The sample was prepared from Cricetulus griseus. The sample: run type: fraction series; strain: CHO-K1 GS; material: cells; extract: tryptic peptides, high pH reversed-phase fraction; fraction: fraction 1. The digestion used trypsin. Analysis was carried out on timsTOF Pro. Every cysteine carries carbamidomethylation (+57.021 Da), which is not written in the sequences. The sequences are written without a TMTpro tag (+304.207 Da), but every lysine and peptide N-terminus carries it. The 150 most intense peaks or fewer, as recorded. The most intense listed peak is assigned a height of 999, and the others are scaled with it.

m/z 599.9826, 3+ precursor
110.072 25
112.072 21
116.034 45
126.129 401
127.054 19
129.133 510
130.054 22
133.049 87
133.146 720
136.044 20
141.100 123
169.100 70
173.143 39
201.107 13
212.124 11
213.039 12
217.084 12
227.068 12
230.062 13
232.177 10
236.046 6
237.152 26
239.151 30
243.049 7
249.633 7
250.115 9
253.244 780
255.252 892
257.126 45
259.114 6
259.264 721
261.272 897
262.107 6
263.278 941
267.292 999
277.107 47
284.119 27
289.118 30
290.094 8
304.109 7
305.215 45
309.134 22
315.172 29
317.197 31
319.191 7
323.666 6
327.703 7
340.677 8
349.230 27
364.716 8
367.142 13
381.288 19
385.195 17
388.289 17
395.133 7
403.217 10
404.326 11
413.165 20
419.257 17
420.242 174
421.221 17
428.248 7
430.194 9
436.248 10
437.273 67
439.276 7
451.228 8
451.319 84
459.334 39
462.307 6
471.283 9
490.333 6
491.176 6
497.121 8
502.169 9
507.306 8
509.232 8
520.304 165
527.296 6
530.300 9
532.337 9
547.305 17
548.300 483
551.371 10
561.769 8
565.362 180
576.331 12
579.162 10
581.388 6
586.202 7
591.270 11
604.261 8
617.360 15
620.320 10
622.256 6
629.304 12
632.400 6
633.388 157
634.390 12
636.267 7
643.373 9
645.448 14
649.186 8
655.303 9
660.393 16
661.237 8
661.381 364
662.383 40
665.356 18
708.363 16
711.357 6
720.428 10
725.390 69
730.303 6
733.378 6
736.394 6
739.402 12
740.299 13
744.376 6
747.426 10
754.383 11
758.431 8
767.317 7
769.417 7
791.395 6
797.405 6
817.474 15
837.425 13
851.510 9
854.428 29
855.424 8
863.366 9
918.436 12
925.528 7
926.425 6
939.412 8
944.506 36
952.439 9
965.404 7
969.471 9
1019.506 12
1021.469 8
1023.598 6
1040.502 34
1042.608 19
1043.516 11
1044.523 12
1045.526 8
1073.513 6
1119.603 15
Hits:
1) DQLPADECNK (prob. 0.99)
Modified residues: only the fixed ones; Error: +2.0 ppm; Backbone bonds with an ion: 9 of 9; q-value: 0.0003; Precursor neutral mass: 1796.926 Da; Order not fixed by the main ion series: none
Assignments:
tag reporter: 126.129
tag reporter: 129.133
tag reporter: 133.146
whole tag: 305.215
PADE internal: 413.165
b1+: 420.242
y1+: 451.319
a2+: 520.304
b2+: 548.300
y2+: 565.362
a3+: 633.388
a3+ isotope: 634.390
b3-H2O+: 643.373
b3+: 661.381
b3+ isotope: 662.383
y3-NH3+: 708.363
y3+: 725.390
b4+: 758.431
y4-NH3+: 837.425
y4+: 854.428
y4+ isotope: 855.424
b6+: 944.506
y5-NH3+: 952.439
y5+: 969.471
y6+: 1040.502